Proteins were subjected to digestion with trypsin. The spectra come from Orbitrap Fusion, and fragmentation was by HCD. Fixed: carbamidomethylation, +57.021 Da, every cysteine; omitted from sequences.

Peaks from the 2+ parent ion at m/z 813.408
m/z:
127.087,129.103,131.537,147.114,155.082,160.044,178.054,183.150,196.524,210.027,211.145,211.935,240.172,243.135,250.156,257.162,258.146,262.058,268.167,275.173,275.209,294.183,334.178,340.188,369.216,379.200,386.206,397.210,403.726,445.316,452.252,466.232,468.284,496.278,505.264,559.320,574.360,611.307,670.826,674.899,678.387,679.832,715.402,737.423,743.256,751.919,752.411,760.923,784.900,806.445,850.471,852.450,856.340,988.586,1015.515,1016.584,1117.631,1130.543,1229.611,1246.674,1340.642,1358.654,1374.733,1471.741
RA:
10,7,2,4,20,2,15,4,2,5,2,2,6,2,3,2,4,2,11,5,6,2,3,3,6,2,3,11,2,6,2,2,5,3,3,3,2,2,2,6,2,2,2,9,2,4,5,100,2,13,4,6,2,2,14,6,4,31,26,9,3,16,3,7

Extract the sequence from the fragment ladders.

Taking the precursor at m/z 813.408 with its charge of 2+, we get a neutral mass of 1624.801 Da.

Start at 19.018 (water plus a proton) and follow the y series from the C-terminus:
y1 147.114: +128.096 = K
y2 275.209: +128.095 = K
y4 445.316: +170.107 = a gap that could be A + V, or G + L/I
y5 574.360: +129.044 = E
y6 737.423: +163.063 = Y
y7 852.450: +115.027 = D
y8 1015.515: +163.065 = Y
y9 1130.543: +115.028 = D
y10 1229.611: +99.068 = V
y11 1358.654: +129.043 = E
y12 1471.741: +113.087 = L/I
From the end of the y ladder to the whole peptide (MH+): 154.07 = a gap that could be G + P

The b ions, taken from the N-terminus, build up from a proton (1.007):
b2 155.082: +154.075 = a gap that could be G + P
b3 268.167: +113.085 = L/I
b4 397.210: +129.043 = E
b5 496.278: +99.068 = V
b6 611.307: +115.029 = D

These singly charged ions give only part of the sequence: [154.075 Da]LEVDYDYE[170.107 Da]KK. L is written for L/I.

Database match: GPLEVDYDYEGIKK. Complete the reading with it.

154.075: GP, 154.074 by calculation
170.107: GI, 170.106 by calculation
Its calculated mass is 1624.798 Da, and the precursor gives 1624.801.

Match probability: 0.99
Ion assignments: a2 (127.087); y1-H2O (129.103); y1 (147.114); b2 (155.082); internal PL-CO (183.150); internal PL (211.145); a3 (240.172); internal LE (243.135); b3-H2O (250.156); b3 (268.167); y2 (275.209); internal PLE (340.188); a4 (369.216); b4-H2O (379.200); b4 (397.210); y4 (445.316); a5 (468.284); b5 (496.278); y5 (574.360); b6 (611.307); y11-H2O^2 (670.826); y11^2 (679.832); y6 (737.423); y13^2 (784.900); y7 (852.450); y8 (1015.515); y9 (1130.543); y10 (1229.611); y11-H2O (1340.642); y11 (1358.654); y12 (1471.741)